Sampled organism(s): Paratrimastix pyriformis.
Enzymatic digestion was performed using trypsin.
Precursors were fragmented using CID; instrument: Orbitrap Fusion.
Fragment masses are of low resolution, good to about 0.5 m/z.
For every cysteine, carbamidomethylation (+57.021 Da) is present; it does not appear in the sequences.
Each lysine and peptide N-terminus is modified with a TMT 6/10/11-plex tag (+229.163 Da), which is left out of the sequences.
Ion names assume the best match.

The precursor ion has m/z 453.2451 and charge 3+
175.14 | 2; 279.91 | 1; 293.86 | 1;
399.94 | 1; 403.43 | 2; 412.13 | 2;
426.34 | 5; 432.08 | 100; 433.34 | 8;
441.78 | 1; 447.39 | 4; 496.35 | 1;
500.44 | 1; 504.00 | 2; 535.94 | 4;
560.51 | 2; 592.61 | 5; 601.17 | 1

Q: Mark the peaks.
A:
| m/z | ion |
|---|---|
| 496.35 | y4 |
| 432.08 | b5++ |
| 535.94 | b7++ |
| 592.61 | b8++ |
| 447.39 | prec-H2O+++ |

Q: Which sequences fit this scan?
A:
- RAEM[Oxidation]EHALR: very high, 98%

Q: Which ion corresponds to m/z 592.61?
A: m/z 592.61 is assigned as b8++, that is, the first 8 residues (RAEMEHAL), charge 2+.

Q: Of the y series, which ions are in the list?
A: y4.

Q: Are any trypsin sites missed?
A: Number missed: 1, directly after R1.

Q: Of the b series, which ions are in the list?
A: b5, b7 and b8.